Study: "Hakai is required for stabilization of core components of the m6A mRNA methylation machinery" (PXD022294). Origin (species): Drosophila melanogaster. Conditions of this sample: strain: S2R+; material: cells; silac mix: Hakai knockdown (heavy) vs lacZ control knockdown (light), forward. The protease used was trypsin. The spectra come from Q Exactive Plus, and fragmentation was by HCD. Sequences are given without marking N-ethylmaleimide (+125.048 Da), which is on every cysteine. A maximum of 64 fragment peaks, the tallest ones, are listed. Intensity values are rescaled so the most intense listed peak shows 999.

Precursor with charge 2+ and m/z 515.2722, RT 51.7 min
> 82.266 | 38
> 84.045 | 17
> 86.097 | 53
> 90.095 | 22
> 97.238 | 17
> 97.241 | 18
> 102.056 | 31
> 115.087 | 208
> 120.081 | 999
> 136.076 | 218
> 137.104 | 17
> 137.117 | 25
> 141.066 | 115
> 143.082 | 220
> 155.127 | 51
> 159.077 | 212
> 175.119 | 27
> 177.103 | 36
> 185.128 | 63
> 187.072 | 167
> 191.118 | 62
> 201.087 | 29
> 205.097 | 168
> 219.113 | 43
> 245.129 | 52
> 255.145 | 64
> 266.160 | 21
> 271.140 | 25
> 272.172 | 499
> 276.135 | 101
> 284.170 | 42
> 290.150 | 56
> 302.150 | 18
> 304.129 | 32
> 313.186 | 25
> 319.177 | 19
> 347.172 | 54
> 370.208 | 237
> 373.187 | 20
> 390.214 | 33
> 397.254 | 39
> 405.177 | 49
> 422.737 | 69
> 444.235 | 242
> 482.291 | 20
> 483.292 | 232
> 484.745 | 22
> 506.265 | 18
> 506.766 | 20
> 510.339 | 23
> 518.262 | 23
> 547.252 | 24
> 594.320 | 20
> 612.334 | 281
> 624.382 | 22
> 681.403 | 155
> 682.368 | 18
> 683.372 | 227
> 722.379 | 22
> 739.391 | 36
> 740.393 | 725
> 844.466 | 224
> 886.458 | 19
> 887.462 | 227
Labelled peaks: y1 +R(+10) 185.128 | y2 +Q 313.186 | y3 +G 370.208 | y4 +I 483.292 | y5 +E 612.334 | y6 +A 683.372 | y7 +G 740.393 | y8 +F 887.462 | y8²⁺ 444.235 | b2 +AA 143.082 | b3 +F 290.150 | b4 +G 347.172 | b6 +AE 547.252 | y5-H2O 594.320 | y7-H2O 722.379 | a2 115.087 | a4 319.177 | prec-H2O²⁺ 506.265 | internal FG-CO 177.103 | internal AF-CO 191.118 | internal AE 201.087 | internal FG 205.097 | internal AF 219.113 | internal AFG 276.135 | internal FGAE 405.177 | immonium E-H2O 84.045 | immonium L/I 86.097 | immonium E 102.056 | immonium F 120.081 | prec-H2O²⁺ 13C 506.766
Possible sequences:
* AAFGAEIGQR(+10), 99%
Chemical formula: C38[13C]6H70N10[15N]4O14
Error: +1.9 ppm
Explained intensity: 65%
Backbone bonds with an ion: 8 of 9
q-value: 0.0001
Residues the ladder does not order: none